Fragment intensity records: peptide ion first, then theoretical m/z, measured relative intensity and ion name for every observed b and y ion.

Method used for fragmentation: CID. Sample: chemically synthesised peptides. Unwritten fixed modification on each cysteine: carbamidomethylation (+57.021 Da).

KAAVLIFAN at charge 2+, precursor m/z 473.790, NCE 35
204.098	140	y2
271.176	20	b3
351.166	659	y3
370.245	400	b4
372.244	70	b7^2
407.763	230	b8^2
464.250	470	y4
483.329	529	b5
577.334	360	y5
596.413	999	b6
676.403	40	y6
743.481	360	b7
814.519	719	b8
818.477	10	y8

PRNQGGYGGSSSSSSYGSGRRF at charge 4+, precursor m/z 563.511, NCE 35
254.161	10	b2
277.146	10	b5^2
305.656	10	b6^2
340.185	20	y6^2
368.204	30	b3
387.188	60	b7^2
415.699	50	b8^2
421.717	20	y7^2
426.534	30	y12^3
444.210	40	b9^2
455.544	20	y13^3
465.233	50	y8^2
474.552	20	y14^3
487.726	150	b10^2
493.559	30	y15^3
496.263	40	b4
508.749	90	y9^2
531.242	110	b11^2
535.310	20	y4
547.913	160	y16^3
552.265	160	y10^2
553.284	50	b5
595.781	230	y11^2
610.306	150	b6
622.342	10	y5
639.297	220	y12^2
666.628	10	y20^3
682.813	280	y13^2
695.986	80	b21^3
711.324	470	y14^2
718.662	10	y21^3
739.835	999	y15^2
773.369	140	b7
821.366	110	y16^2
830.390	30	b8
849.877	40	y17^2
878.388	20	y18^2
887.412	20	b9

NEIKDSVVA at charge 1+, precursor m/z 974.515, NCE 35
357.177	170	b3
485.272	30	b4
600.299	180	b5
618.346	130	y6
687.331	100	b6
731.430	200	y7
786.399	869	b7
860.472	20	y8
885.468	999	b8

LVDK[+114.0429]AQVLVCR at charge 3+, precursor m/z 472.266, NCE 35
175.119	230	y1
213.160	250	b2
217.613	30	y3^2
274.155	180	y4^2
285.666	40	b4^2
321.184	30	b5^2
323.689	140	y5^2
328.187	50	b3
335.150	220	y2
385.214	649	b6^2
387.718	90	y6^2
423.237	80	y7^2
434.218	979	y3
434.748	879	b7^2
491.290	280	b8^2
540.824	100	b9^2
544.306	100	y8^2
547.302	699	y4
570.325	100	b4
601.819	999	y9^2
620.840	20	b10^2
641.362	100	b5
646.370	310	y5
651.353	180	y10^2
769.420	220	b6
774.429	20	y6
868.489	130	b7

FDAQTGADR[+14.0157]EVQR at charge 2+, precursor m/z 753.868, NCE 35
402.246	30	y3
523.273	10	y9^2
531.289	20	y4
622.821	999	y11^2
701.405	80	y5
806.332	20	b8
1105.491	20	b10
1204.559	10	b11
1332.618	30	b12

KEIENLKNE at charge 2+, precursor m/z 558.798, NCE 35
258.145	80	b2
262.103	460	y2
371.229	210	b3
390.198	260	y3
428.250	50	b7^2
485.272	669	b8^2
494.751	30	y8^2
500.271	180	b4
503.282	200	y4
614.314	50	b5
617.325	220	y5
727.398	450	b6
746.368	240	y6
855.493	999	b7
859.452	410	y7
988.495	360	y8

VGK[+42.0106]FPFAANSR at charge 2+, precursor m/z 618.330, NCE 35
262.151	10	y2
327.203	370	b3
376.194	50	y3
447.231	80	y4
455.233	20	y8^2
474.271	250	b4
518.268	60	y5
540.285	90	y9^2
568.796	40	y10^2
571.324	20	b5
665.337	30	y6
718.392	40	b6
762.389	999	y7
789.429	40	b7
860.466	30	b8
909.458	350	y8

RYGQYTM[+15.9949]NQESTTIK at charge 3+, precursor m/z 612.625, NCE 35
231.650	20	y4^2
260.197	51	y2
320.172	31	b2
339.687	10	y6^2
361.245	143	y3
377.193	20	b3
385.185	194	b6^2
403.716	82	y7^2
458.703	122	b7^2
460.738	235	y8^2
462.292	153	y4
505.252	245	b4
515.724	204	b8^2
534.255	306	y9^2
549.324	479	y5
579.753	999	b9^2
584.779	204	y10^2
644.275	489	b10^2
666.311	143	y11^2
668.315	285	b5
678.367	764	y6
687.791	133	b11^2
730.340	51	y12^2
738.315	112	b12^2
758.851	31	y13^2
769.363	224	b6
788.838	102	b13^2
806.425	173	y7
845.380	326	b14^2
916.398	143	b7
920.468	418	y8
1030.441	31	b8
1067.504	122	y9
1168.551	20	y10

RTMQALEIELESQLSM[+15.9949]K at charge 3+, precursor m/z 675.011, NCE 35
294.148	110	y2
294.650	10	b5^2
351.192	20	b6^2
355.181	10	y6^2
381.180	470	y3
415.713	50	b7^2
472.255	100	b8^2
476.244	80	y8^2
494.264	230	y4
517.255	20	b4
536.776	300	b9^2
540.766	40	y9^2
588.292	50	b5
593.318	290	b10^2
597.308	40	y10^2
622.323	130	y5
657.840	500	b11^2
701.376	190	b6
709.355	390	y6
765.385	410	b13^2
817.919	20	y14^2
821.927	999	b14^2
830.419	160	b7
838.398	220	y7
865.443	110	b15^2
883.439	20	y15^2
933.963	30	y16^2
938.961	360	b16^2
943.503	110	b8
951.482	110	y8
1072.546	150	b9
1080.524	60	y9
1185.630	30	b10
1193.608	10	y10

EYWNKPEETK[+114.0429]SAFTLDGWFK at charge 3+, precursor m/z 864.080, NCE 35
293.113	30	b2
294.181	80	y2
326.658	10	y5^2
383.200	20	y6^2
409.695	20	b6^2
474.217	10	b7^2
479.193	40	b3
480.261	50	y3
507.258	30	y8^2
537.282	420	y4
538.738	130	b8^2
542.777	30	y9^2
586.293	40	y10^2
589.262	30	b9^2
593.235	70	b4
652.309	280	y5
707.362	200	y11^2
710.331	120	b10^2
721.330	90	b5
753.847	70	b11^2
757.886	270	y12^2
765.393	370	y6
789.365	90	b12^2
818.383	50	b6
822.407	130	y13^2
866.441	50	y7
886.928	40	y14^2
913.423	90	b14^2
935.455	340	y15^2
947.426	110	b7
969.965	90	b15^2
999.502	270	y16^2
1013.509	999	y8
1027.479	130	b16^2
1055.990	20	b17^2
1056.523	370	y17^2
1076.468	150	b8
1084.546	450	y9
1149.029	50	b18^2
1149.563	300	y18^2
1171.578	759	y10
1177.516	130	b9
1222.563	100	b19^2
1231.095	30	y19^2
1413.716	30	y11
1419.654	10	b10
1514.764	10	y12
1577.723	20	b12
1869.902	10	y15